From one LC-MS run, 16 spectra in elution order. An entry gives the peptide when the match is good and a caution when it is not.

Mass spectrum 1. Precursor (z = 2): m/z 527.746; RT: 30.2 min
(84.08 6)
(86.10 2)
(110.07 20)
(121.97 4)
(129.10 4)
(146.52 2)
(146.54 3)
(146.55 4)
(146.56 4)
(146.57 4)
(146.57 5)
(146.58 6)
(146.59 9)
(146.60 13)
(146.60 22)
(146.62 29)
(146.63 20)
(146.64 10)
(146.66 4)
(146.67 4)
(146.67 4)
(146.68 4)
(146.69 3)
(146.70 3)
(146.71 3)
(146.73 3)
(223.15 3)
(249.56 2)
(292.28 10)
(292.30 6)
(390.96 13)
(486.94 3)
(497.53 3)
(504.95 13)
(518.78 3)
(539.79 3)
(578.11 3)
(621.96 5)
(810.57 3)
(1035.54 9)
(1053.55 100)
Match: no peptide assigned

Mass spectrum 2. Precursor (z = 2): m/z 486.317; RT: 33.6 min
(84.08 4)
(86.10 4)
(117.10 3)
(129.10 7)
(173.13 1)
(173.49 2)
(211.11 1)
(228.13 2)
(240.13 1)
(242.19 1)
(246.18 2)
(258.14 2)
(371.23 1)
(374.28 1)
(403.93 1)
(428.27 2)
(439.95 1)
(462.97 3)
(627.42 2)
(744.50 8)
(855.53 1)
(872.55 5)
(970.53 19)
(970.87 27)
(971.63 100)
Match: VQGSILKKV [0.90]
Elemental formula: C44H82N12O12; Monoisotopic mass: 970.6175 Da
Explained peaks:
K-NH3 immonium: 84.08
L/I immonium: 86.10
b2-NH3: 211.11
b2: 228.13
y2: 246.18
y3: 374.28
y8-NH3++: 428.27
y7: 744.50
y8-NH3: 855.53
y8: 872.55
precursor: 971.63

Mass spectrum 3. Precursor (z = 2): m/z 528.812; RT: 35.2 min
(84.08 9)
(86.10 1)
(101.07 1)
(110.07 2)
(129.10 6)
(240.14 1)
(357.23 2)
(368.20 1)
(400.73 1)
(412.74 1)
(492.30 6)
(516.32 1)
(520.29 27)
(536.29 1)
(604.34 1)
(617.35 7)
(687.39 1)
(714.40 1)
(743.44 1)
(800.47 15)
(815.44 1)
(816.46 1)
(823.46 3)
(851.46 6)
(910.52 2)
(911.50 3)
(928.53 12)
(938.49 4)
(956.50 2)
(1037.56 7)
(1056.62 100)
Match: KQGNIVREL [0.95]
Elemental formula: C45H81N15O14; Monoisotopic mass: 1055.6087 Da
Explained peaks:
K-NH3 immonium: 84.08
L/I immonium: 86.10
Q immonium: 101.07
b2-NH3: 240.14
y7++: 400.73
y4: 516.32
y6: 743.44
y7: 800.47
y8-H2O: 910.52
y8-NH3: 911.50
y8: 928.53
precursor: 1056.62
Likely interfering peptide: RLSYPPHSV [z=2] - b3 357.23, b4 520.29, y5 536.29, b5 617.35, b6 714.40, b7 851.46, b8 938.49

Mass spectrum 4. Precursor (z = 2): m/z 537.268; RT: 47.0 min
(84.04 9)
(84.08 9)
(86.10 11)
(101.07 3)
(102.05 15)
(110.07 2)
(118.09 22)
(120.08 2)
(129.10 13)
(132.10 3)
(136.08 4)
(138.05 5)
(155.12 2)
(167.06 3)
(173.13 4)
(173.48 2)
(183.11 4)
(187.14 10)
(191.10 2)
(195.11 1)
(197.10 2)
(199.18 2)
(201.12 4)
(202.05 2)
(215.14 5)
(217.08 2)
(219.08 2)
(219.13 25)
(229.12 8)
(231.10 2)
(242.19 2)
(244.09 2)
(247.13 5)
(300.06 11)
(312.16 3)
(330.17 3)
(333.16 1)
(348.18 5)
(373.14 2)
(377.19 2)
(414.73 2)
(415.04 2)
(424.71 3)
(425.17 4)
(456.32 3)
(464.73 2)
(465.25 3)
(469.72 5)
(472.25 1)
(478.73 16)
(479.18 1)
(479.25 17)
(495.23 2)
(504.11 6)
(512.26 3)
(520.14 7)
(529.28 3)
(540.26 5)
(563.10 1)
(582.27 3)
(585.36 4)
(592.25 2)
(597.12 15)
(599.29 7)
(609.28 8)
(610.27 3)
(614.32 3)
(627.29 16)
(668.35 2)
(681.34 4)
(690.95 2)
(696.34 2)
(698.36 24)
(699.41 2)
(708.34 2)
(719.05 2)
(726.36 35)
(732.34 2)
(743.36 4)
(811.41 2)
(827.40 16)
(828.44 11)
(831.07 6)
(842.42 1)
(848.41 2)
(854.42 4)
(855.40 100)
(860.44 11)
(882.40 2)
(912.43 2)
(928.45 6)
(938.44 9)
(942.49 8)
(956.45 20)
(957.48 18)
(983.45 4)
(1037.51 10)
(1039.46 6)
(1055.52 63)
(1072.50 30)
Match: RGYYSVETV [0.98]
Elemental formula: C48H72N12O16; Monoisotopic mass: 1072.5189 Da
Explained peaks:
E-H2O immonium: 84.04
E immonium: 102.05
y1: 118.09
Y immonium: 136.08
b2-NH3: 197.10
y2-H2O: 201.12
y2: 219.13
y3-H2O: 330.17
y3: 348.18
b3: 377.19
b8-H2O++: 469.72
b8++: 478.73
a4: 512.26
b4: 540.26
a5: 599.29
b5-H2O: 609.28
b5: 627.29
a6: 698.36
b6-H2O: 708.34
b6: 726.36
a7: 827.40
b7: 855.40
a8: 928.45
b8-H2O: 938.44
b8: 956.45
Likely interfering peptide: TLKIENEEV [z=2] - b2 215.14, y2 247.13, b4 456.32, b5 585.36, y6 732.34, b7 828.44, y7 860.44

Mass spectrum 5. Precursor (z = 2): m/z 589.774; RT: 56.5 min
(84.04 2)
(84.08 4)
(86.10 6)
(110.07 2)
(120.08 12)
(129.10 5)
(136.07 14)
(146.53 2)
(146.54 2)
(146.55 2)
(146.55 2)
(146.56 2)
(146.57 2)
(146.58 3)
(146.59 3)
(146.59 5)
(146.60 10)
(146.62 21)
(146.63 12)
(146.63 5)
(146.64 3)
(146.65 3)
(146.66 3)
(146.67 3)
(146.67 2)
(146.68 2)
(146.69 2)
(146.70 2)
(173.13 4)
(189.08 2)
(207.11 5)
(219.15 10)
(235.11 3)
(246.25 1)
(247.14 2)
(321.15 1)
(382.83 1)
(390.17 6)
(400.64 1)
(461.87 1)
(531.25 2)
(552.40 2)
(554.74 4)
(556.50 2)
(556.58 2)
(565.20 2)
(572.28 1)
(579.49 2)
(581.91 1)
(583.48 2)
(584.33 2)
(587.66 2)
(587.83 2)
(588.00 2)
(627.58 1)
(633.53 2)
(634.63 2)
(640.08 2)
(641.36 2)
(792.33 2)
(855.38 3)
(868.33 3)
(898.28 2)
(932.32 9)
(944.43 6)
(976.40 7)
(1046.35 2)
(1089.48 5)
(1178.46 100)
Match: unassigned

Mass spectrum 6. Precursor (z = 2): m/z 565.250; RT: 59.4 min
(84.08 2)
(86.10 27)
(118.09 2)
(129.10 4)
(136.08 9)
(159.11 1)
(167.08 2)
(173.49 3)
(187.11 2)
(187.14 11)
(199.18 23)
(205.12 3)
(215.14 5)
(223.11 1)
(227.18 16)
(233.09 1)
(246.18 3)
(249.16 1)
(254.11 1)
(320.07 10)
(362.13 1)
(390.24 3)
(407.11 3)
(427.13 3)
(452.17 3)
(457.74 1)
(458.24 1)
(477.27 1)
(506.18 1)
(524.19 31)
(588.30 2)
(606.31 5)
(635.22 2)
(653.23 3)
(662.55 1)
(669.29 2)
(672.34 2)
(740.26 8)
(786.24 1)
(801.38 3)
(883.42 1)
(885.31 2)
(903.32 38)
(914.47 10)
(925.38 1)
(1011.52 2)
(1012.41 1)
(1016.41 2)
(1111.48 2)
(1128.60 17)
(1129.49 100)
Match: LLQVDCEM(+15.99)Y [0.55]
Explained peaks:
L/I immonium: 86.10
Y immonium: 136.08
a2: 199.18
b2: 227.18
b6: 672.34
b7: 801.38
y7-H2O: 885.31
y7: 903.32
y8: 1016.41
precursor: 1129.49

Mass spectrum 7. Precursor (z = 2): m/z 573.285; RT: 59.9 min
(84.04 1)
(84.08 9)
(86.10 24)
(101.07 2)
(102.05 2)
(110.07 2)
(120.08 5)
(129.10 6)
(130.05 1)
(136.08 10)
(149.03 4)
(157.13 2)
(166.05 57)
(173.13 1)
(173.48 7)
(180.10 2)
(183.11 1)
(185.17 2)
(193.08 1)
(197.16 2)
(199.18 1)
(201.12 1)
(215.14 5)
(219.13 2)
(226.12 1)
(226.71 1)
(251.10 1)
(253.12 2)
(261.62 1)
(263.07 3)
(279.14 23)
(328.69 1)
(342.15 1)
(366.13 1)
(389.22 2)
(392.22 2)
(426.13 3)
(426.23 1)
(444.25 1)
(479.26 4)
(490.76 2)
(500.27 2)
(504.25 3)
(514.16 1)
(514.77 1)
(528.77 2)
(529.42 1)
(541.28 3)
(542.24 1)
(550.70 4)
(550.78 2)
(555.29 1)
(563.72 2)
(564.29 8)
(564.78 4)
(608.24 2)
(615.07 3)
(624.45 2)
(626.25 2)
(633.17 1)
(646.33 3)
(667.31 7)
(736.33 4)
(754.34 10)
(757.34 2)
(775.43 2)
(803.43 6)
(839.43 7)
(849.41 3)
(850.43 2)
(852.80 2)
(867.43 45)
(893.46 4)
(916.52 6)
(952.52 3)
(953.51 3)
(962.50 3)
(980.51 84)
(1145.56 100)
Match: SLFQDYLLM(+15.99) [0.90]
Elemental formula: C53H80N10O16S; Monoisotopic mass: 1144.5474 Da
Explained peaks:
Q-NH3 immonium: 84.04
L/I immonium: 86.10
Q immonium: 101.07
y1-CH4SO: 102.05
F immonium: 120.08
Y immonium: 136.08
y1: 166.05
a2: 173.13
b2-H2O: 183.11
b2: 201.12
y2-CH4SO: 215.14
y2: 279.14
internal-LFQ: 389.22
y3: 392.22
internal-LFQD: 504.25
precursor-CH4SO++: 541.28
y4: 555.29
b6-H2O: 736.33
b6: 754.34
a7: 839.43
b7-H2O: 849.41
b7: 867.43
a8: 952.52
b8-H2O: 962.50
b8: 980.51
precursor: 1145.56

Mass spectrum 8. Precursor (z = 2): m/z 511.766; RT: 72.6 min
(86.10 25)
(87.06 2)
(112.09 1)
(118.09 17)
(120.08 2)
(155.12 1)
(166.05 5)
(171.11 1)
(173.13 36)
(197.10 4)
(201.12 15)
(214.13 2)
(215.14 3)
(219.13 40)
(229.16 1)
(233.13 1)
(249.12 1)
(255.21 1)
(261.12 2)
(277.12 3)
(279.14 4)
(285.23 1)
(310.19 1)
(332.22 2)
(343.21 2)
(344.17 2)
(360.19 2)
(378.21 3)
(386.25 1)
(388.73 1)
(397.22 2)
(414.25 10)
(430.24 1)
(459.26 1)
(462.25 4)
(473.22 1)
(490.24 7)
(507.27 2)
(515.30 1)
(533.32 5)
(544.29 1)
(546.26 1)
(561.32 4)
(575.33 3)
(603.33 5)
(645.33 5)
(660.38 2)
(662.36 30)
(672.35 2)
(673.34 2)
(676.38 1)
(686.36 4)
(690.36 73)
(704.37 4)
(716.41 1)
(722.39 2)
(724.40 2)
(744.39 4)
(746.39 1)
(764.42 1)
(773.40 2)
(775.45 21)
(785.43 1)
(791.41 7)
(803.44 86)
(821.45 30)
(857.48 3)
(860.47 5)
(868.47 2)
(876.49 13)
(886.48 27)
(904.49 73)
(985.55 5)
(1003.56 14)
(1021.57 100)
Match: VADPYVVIM(+15.99) [0.85]
Elemental formula: C47H75N9O14S; Monoisotopic mass: 1021.5154 Da
Explained peaks:
L/I immonium: 86.10
y1: 166.05
b2: 171.11
y2-CH4SO: 215.14
y2: 279.14
y3-H2O: 360.19
y3: 378.21
y4-H2O: 459.26
b5: 546.26
b6: 645.33
b7: 744.39
b8: 857.48
Likely interfering peptide: SLGRFEITV [z=2] - y1 118.09, b2 201.12, y2 219.13, y3 332.22, b4 414.25, b5 561.32, b6 690.36, b7 803.44, y7 821.45, b8 904.49

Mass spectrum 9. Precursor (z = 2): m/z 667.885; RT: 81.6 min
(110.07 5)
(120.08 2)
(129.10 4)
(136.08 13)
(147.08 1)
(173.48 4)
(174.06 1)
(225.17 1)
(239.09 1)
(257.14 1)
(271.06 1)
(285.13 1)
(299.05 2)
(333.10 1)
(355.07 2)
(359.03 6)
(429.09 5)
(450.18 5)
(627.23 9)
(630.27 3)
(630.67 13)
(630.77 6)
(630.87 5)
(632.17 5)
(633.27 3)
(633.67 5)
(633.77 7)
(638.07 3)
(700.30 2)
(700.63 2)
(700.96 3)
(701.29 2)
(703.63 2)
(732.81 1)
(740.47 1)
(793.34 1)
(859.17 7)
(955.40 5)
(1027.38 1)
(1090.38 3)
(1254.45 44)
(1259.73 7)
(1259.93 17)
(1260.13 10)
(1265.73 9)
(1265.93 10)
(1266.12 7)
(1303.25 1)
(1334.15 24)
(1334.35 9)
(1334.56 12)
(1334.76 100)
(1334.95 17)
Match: unassigned

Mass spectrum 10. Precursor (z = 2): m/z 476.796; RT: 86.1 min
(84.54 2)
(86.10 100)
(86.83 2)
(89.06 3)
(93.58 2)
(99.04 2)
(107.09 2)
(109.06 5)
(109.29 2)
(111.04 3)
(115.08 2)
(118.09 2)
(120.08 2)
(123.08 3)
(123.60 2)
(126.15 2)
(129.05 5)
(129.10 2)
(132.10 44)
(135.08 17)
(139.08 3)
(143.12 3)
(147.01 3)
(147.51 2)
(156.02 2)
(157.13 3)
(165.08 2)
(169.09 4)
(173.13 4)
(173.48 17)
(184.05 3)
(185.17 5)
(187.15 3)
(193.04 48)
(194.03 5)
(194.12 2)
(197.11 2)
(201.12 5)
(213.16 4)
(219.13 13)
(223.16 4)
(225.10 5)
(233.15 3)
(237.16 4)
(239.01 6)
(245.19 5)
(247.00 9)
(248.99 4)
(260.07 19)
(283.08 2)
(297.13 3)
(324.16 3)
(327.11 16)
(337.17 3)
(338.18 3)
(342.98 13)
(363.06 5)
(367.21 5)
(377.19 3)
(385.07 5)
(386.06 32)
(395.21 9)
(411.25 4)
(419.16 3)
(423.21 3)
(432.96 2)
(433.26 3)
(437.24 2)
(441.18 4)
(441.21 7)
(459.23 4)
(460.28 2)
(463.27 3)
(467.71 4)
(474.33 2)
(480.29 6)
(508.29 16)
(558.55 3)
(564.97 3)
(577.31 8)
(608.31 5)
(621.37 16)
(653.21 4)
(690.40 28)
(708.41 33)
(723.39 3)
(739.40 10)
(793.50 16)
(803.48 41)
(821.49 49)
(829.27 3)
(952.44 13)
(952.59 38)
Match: GLSHLISII [0.45]; or SLHIGISLI [0.35]
Explained peaks (best match):
L/I immonium: 86.10
y1: 132.10
a2: 143.12
internal-LS-CO: 173.13
internal-SH-CO: 197.11
internal-LS: 201.12
internal-SH: 225.10
y2: 245.19
internal-LSH: 338.18
a4: 367.21
b4-H2O: 377.19
b4: 395.21
b8++: 411.25
a5: 480.29
b5: 508.29
b6: 621.37
b7-H2O: 690.40
b7: 708.41
a8: 793.50
b8-H2O: 803.48
b8: 821.49
precursor: 952.59

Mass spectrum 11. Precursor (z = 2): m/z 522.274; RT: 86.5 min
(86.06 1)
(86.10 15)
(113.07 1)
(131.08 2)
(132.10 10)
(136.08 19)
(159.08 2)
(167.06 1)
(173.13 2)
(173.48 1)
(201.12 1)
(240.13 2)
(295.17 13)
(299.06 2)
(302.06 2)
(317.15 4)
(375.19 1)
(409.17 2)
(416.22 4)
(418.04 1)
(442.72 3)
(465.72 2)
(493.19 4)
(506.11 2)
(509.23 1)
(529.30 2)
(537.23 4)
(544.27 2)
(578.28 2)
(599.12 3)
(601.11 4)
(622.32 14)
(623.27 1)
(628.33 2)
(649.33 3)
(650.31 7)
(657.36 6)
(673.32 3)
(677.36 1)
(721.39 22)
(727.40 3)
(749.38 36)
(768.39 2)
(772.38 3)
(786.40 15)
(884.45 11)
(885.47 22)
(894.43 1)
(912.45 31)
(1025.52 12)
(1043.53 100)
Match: no confident match

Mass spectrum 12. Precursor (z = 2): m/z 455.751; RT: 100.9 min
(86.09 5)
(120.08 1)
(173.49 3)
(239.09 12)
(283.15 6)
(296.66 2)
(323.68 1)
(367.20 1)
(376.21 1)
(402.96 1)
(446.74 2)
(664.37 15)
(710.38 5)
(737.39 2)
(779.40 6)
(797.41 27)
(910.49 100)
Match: unassigned

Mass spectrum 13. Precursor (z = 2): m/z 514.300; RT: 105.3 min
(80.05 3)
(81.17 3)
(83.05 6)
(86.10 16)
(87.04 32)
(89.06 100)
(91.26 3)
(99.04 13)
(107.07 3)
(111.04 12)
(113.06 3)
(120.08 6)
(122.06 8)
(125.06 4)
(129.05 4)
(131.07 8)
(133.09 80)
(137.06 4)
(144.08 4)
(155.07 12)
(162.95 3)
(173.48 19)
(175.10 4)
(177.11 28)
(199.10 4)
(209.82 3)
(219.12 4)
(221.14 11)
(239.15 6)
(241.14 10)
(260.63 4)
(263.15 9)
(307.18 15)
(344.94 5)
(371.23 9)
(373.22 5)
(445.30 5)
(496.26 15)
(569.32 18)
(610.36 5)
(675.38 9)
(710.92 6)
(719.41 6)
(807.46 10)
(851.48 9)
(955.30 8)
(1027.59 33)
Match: not identified

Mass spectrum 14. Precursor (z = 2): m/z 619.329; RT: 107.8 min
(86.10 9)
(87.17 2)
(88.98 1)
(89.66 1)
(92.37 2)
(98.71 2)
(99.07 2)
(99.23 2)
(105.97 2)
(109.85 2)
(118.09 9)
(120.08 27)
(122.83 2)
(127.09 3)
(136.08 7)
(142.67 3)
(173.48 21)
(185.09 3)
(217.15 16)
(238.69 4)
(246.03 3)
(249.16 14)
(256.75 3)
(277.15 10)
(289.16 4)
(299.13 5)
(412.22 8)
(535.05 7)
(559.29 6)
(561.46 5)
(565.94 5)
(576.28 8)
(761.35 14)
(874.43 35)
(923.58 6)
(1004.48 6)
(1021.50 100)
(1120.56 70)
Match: YLADPSNLFVV [0.90]
Elemental formula: C59H88N12O17; Monoisotopic mass: 1236.6390 Da
Explained peaks:
L/I immonium: 86.10
y1: 118.09
F immonium: 120.08
Y immonium: 136.08
internal-PS: 185.09
y2: 217.15
a2: 249.16
b2: 277.15
internal-PSN: 299.13
internal-PSNL: 412.22
internal-PSNLF: 559.29
b7: 761.35
b8: 874.43
b9-NH3: 1004.48
b9: 1021.50
b10: 1120.56

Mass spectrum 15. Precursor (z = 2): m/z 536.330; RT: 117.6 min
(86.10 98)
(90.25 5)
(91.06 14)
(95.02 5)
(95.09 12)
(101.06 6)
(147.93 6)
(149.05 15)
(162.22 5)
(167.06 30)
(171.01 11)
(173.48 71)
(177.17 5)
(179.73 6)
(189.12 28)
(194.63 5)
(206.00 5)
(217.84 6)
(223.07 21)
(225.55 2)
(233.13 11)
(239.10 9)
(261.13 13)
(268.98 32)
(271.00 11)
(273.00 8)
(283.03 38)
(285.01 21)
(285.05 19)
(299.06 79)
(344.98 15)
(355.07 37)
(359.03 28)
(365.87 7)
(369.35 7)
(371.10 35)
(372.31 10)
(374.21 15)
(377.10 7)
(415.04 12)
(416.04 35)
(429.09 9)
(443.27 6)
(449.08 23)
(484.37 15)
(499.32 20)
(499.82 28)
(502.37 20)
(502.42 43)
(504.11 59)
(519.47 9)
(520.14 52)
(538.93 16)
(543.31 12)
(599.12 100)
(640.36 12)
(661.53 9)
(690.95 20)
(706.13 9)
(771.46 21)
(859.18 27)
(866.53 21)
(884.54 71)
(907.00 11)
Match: none found

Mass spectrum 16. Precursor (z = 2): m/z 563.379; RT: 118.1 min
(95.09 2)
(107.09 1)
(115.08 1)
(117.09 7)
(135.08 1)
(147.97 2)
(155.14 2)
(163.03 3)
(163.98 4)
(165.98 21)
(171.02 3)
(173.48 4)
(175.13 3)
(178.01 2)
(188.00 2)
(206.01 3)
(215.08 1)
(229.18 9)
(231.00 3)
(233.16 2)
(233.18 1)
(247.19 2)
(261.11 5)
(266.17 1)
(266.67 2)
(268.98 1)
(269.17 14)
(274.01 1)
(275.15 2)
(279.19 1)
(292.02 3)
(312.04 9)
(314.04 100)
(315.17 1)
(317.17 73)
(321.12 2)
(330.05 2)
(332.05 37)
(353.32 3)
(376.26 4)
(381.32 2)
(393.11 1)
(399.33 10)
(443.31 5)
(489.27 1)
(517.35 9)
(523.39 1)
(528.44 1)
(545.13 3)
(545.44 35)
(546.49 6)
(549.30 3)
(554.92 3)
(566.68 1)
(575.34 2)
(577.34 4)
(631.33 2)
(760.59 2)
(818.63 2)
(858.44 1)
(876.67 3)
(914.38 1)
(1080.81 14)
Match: no reliable match

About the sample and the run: Sample from Homo sapiens. Sample conditions: run type: fraction series; strain: SK-N-MC expressing HLA-A*02:01; material: cells; health: Ewing sarcoma; treatment: untreated; extract: HLA class I peptides (bb7.2 immunoprecipitation); fraction: 6. Protease: none. For these measurements the instrument was Orbitrap Fusion.